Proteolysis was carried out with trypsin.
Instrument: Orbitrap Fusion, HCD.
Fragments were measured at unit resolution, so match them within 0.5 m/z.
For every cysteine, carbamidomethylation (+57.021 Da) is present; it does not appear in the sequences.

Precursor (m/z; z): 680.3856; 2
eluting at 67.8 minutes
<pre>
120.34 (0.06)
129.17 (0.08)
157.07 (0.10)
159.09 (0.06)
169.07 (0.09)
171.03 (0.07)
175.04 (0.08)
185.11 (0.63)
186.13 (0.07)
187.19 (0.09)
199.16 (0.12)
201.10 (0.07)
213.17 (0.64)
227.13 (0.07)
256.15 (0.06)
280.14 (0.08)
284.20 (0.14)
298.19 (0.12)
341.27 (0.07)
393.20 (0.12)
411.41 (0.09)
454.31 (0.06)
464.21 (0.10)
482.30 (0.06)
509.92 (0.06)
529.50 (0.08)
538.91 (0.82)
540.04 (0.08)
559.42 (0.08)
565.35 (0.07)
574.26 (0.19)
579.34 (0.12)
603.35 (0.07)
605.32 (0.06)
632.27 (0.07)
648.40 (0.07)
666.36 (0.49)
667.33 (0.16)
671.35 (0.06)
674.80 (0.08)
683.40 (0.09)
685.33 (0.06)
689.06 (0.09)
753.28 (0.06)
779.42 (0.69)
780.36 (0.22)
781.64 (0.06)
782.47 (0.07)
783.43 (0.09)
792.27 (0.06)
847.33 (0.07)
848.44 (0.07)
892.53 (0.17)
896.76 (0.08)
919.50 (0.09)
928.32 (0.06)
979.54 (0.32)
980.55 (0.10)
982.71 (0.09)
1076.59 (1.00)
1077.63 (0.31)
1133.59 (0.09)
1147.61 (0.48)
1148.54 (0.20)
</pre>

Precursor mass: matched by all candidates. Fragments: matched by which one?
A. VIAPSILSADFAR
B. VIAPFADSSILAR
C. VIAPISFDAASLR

Answer: A
Matching the b and y ions to the spectrum gives 14 for A, 9 for B and 10 for C.

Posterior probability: 99%
What each peak is:
* 157.07 = y1-H2O
* 175.04 = y1
* 185.11 = a2
* 213.17 = b2
* 256.15 = a3
* 284.20 = b3
* 393.20 = y3
* 538.91 = y10++
* 565.35 = y11-H2O++
* 574.26 = y11++
* 579.34 = y5
* 648.40 = y6-H2O
* 666.36 = y6
* 667.33 = y6 M+1
* 671.35 = precursor-H2O++
* 779.42 = y7
* 780.36 = y7 M+1
* 781.64 = b8
* 892.53 = y8
* 979.54 = y9
* 980.55 = y9 M+1
* 1076.59 = y10
* 1077.63 = y10 M+1
* 1147.61 = y11
* 1148.54 = y11 M+1